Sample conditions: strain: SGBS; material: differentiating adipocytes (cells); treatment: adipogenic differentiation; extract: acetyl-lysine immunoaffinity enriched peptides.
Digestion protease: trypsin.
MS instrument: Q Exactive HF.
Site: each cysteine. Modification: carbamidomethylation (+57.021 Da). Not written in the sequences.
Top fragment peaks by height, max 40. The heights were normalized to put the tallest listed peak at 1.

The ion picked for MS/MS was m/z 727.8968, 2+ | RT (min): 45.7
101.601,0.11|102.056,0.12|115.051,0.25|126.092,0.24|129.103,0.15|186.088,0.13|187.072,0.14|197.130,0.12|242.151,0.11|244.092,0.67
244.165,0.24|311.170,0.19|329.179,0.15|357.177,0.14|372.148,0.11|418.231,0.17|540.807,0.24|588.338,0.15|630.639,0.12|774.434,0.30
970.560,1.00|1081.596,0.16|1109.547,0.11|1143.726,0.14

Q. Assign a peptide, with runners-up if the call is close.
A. GGEIQPVSVK[+42.0106]VGDK (prob. 99%)

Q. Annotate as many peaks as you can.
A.
Imm-E: 102.056
b2+: 115.051
Imm-K(ac)-NH3: 126.092
y1-H2O+: 129.103
int(GE): 187.072
int(PV): 197.130
int(IQ): 242.151
b3+: 244.092
b4+: 357.177
y4+: 418.231
y10-H2O++: 540.807
y5+: 588.338
y7+: 774.434
y9+: 970.560
y10-NH3+: 1081.596

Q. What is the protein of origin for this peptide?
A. 10 kDa heat shock protein, mitochondrial (HSPE1, P61604), residues 57 to 70.

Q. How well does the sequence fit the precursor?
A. The calculated m/z comes out at 727.8961, for an error of +1.0 ppm.